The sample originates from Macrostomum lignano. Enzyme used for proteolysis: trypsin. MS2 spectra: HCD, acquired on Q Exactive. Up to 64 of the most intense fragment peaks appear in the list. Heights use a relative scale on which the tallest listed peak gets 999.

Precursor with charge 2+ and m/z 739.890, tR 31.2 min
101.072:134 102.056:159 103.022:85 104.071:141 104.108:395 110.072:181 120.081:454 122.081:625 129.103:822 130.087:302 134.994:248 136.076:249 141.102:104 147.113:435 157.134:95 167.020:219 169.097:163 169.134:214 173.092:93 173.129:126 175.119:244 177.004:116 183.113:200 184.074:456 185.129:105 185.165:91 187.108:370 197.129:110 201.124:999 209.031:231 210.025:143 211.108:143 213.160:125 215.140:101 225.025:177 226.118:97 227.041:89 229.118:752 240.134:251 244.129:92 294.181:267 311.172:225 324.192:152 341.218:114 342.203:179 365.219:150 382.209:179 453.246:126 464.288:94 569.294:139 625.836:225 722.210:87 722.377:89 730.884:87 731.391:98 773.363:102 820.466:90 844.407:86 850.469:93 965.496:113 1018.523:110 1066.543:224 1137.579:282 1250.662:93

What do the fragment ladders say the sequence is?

Precursor at m/z 739.890 and 2+, hence neutral mass 1477.765 Da.

From a start of water plus a proton (19.018), the y ions read from the C-terminal end:
y1 147.113: +128.095 = K
y2 294.181: +147.068 = F
y3 365.219: +71.038 = A
y4 464.288: +99.069 = V
y6 722.377: +258.089 = a mass that would fit E + E
y7 850.469: +128.092 = K
y8 965.496: +115.027 = D
y9 1066.543: +101.047 = T
y10 1137.579: +71.036 = A
y11 1250.662: +113.083 = L/I
Delta (MH+ - last y): 228.11 = tentatively D + L/I, or E + V, or M + P, order unknown

We read the b series from the N-terminus, starting from a proton (1.007):
b2 229.118: +228.111 = tentatively D + L/I, or E + V, or M + P, order unknown
b3 342.203: +113.085 = L/I

Result: [228.111]LATDK[258.089]VAFK, incomplete where a mass is shown. Mass does not tell L from I, so L stands for either.

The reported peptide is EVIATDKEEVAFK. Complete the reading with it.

- EV: calculated 228.111, observed 228.111
- EE: calculated 258.085, observed 258.089
Total: 1477.766 Da calculated, 1477.765 Da from the precursor.

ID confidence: 99%
Peak labels: a1+ 102.06 | immonium F 120.08 | y1-H2O+ 129.10 | y1-NH3+ 130.09 | y1+ 147.11 | internal IA-CO 157.13 | internal AT 173.09 | internal IA 185.13 | internal VI-CO 185.17 | a2+ 201.12 | b2-H2O+ 211.11 | internal VI 213.16 | b2+ 229.12 | internal DK 244.13 | y2+ 294.18 | b3-H2O+ 324.19 | b3+ 342.20 | y3+ 365.22 | y4+ 464.29 | y10++ 569.29 | y11++ 625.84 | y6+ 722.38 | precursor-H2O++ 730.88 | precursor-H2O++ iso1 731.39 | y7+ 850.47 | y8+ 965.50 | y9+ 1066.54 | y10+ 1137.58 | y11+ 1250.66